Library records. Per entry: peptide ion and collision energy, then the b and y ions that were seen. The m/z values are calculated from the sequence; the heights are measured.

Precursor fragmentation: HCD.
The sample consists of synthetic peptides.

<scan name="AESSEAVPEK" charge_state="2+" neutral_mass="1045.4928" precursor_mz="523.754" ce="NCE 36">
<ions>
  <peak mz="147.113" intensity="9" annotation="y1"/>
  <peak mz="201.087" intensity="31" annotation="b2"/>
  <peak mz="272.160" intensity="1" annotation="y5++"/>
  <peak mz="276.155" intensity="6" annotation="y2"/>
  <peak mz="288.119" intensity="9" annotation="b3"/>
  <peak mz="373.208" intensity="100" annotation="y3"/>
  <peak mz="375.151" intensity="15" annotation="b4"/>
  <peak mz="380.198" intensity="1" annotation="y7++"/>
  <peak mz="472.277" intensity="7" annotation="y4"/>
  <peak mz="504.194" intensity="1" annotation="b5"/>
  <peak mz="543.314" intensity="6" annotation="y5"/>
  <peak mz="575.231" intensity="1" annotation="b6"/>
  <peak mz="672.356" intensity="4" annotation="y6"/>
  <peak mz="759.388" intensity="4" annotation="y7"/>
  <peak mz="846.420" intensity="10" annotation="y8"/>
  <peak mz="975.463" intensity="1" annotation="y9"/>
</ions>
</scan>

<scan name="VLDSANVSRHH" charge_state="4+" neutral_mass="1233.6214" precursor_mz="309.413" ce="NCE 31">
<ions>
  <peak mz="156.077" intensity="100" annotation="y1"/>
  <peak mz="213.160" intensity="24" annotation="b2"/>
  <peak mz="268.638" intensity="15" annotation="y4++"/>
  <peak mz="293.136" intensity="3" annotation="y2"/>
  <peak mz="318.172" intensity="14" annotation="y5++"/>
  <peak mz="328.187" intensity="19" annotation="b3"/>
  <peak mz="375.194" intensity="10" annotation="y6++"/>
  <peak mz="415.219" intensity="9" annotation="b4"/>
  <peak mz="536.269" intensity="29" annotation="y4"/>
  <peak mz="635.337" intensity="4" annotation="y5"/>
</ions>
</scan>

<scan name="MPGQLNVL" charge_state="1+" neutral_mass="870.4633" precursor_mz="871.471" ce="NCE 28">
<ions>
  <peak mz="229.101" intensity="7" annotation="b2"/>
  <peak mz="231.170" intensity="3" annotation="y2"/>
  <peak mz="286.122" intensity="4" annotation="b3"/>
  <peak mz="345.213" intensity="3" annotation="y3"/>
  <peak mz="414.181" intensity="54" annotation="b4"/>
  <peak mz="458.297" intensity="3" annotation="y4"/>
  <peak mz="527.265" intensity="53" annotation="b5"/>
  <peak mz="586.356" intensity="2" annotation="y5"/>
  <peak mz="641.308" intensity="49" annotation="b6"/>
  <peak mz="643.377" intensity="3" annotation="y6"/>
  <peak mz="740.376" intensity="100" annotation="b7"/>
</ions>
</scan>

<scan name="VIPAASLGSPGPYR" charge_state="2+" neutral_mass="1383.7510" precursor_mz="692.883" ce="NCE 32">
<ions>
  <peak mz="175.119" intensity="5" annotation="y1"/>
  <peak mz="213.160" intensity="12" annotation="b2"/>
  <peak mz="310.213" intensity="1" annotation="b3"/>
  <peak mz="381.250" intensity="1" annotation="b4"/>
  <peak mz="435.235" intensity="2" annotation="y3"/>
  <peak mz="452.287" intensity="2" annotation="b5"/>
  <peak mz="467.243" intensity="1" annotation="y9++"/>
  <peak mz="492.257" intensity="3" annotation="y4"/>
  <peak mz="502.762" intensity="1" annotation="y10++"/>
  <peak mz="538.280" intensity="1" annotation="y11++"/>
  <peak mz="539.319" intensity="3" annotation="b6"/>
  <peak mz="586.807" intensity="89" annotation="y12++"/>
  <peak mz="589.309" intensity="50" annotation="y5"/>
  <peak mz="643.349" intensity="2" annotation="y13++"/>
  <peak mz="652.403" intensity="1" annotation="b7"/>
  <peak mz="676.341" intensity="22" annotation="y6"/>
  <peak mz="733.363" intensity="100" annotation="y7"/>
  <peak mz="846.447" intensity="33" annotation="y8"/>
  <peak mz="933.479" intensity="57" annotation="y9"/>
  <peak mz="1004.516" intensity="65" annotation="y10"/>
  <peak mz="1075.553" intensity="34" annotation="y11"/>
  <peak mz="1172.606" intensity="69" annotation="y12"/>
</ions>
</scan>

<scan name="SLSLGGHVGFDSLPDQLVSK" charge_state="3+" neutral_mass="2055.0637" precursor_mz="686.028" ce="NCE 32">
<ions>
  <peak mz="147.113" intensity="18" annotation="y1"/>
  <peak mz="201.123" intensity="46" annotation="b2"/>
  <peak mz="234.145" intensity="14" annotation="y2"/>
  <peak mz="288.155" intensity="9" annotation="b3"/>
  <peak mz="333.213" intensity="12" annotation="y3"/>
  <peak mz="393.721" intensity="35" annotation="y7++"/>
  <peak mz="446.297" intensity="9" annotation="y4"/>
  <peak mz="450.263" intensity="6" annotation="y8++"/>
  <peak mz="551.293" intensity="12" annotation="y10++"/>
  <peak mz="574.356" intensity="10" annotation="y5"/>
  <peak mz="652.341" intensity="8" annotation="b7"/>
  <peak mz="689.383" intensity="14" annotation="y6"/>
  <peak mz="771.402" intensity="13" annotation="y14++"/>
  <peak mz="786.436" intensity="100" annotation="y7"/>
  <peak mz="828.423" intensity="17" annotation="y16++"/>
  <peak mz="884.965" intensity="8" annotation="y17++"/>
  <peak mz="928.481" intensity="37" annotation="y18++"/>
  <peak mz="986.552" intensity="11" annotation="y9"/>
  <peak mz="1070.526" intensity="25" annotation="b11"/>
  <peak mz="1157.559" intensity="14" annotation="b12"/>
  <peak mz="1270.643" intensity="8" annotation="b13"/>
  <peak mz="1305.668" intensity="12" annotation="y12"/>
  <peak mz="1404.737" intensity="8" annotation="y13"/>
</ions>
</scan>

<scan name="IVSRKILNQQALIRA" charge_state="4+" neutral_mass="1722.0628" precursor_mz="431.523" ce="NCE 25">
<ions>
  <peak mz="180.124" intensity="1" annotation="y3++"/>
  <peak mz="213.160" intensity="12" annotation="b2"/>
  <peak mz="236.666" intensity="7" annotation="y4++"/>
  <peak mz="246.156" intensity="8" annotation="y2"/>
  <peak mz="272.184" intensity="1" annotation="y5++"/>
  <peak mz="300.192" intensity="1" annotation="b3"/>
  <peak mz="336.214" intensity="1" annotation="y6++"/>
  <peak mz="349.240" intensity="1" annotation="b6++"/>
  <peak mz="351.557" intensity="20" annotation="b9+++"/>
  <peak mz="359.240" intensity="73" annotation="y3"/>
  <peak mz="394.244" intensity="11" annotation="b10+++"/>
  <peak mz="405.782" intensity="2" annotation="b7++"/>
  <peak mz="417.923" intensity="2" annotation="b11+++"/>
  <peak mz="423.266" intensity="3" annotation="y11+++"/>
  <peak mz="456.293" intensity="2" annotation="b4"/>
  <peak mz="462.803" intensity="5" annotation="b8++"/>
  <peak mz="472.324" intensity="100" annotation="y4"/>
  <peak mz="504.311" intensity="8" annotation="y13+++"/>
  <peak mz="526.832" intensity="26" annotation="b9++"/>
  <peak mz="537.334" intensity="6" annotation="y14+++"/>
  <peak mz="543.361" intensity="54" annotation="y5"/>
  <peak mz="570.348" intensity="1" annotation="y10++"/>
  <peak mz="584.388" intensity="1" annotation="b5"/>
  <peak mz="590.862" intensity="19" annotation="b10++"/>
  <peak mz="626.380" intensity="11" annotation="b11++"/>
  <peak mz="671.420" intensity="4" annotation="y6"/>
  <peak mz="697.472" intensity="2" annotation="b6"/>
  <peak mz="712.446" intensity="1" annotation="y12++"/>
  <peak mz="810.556" intensity="1" annotation="b7"/>
  <peak mz="924.599" intensity="1" annotation="b8"/>
</ions>
</scan>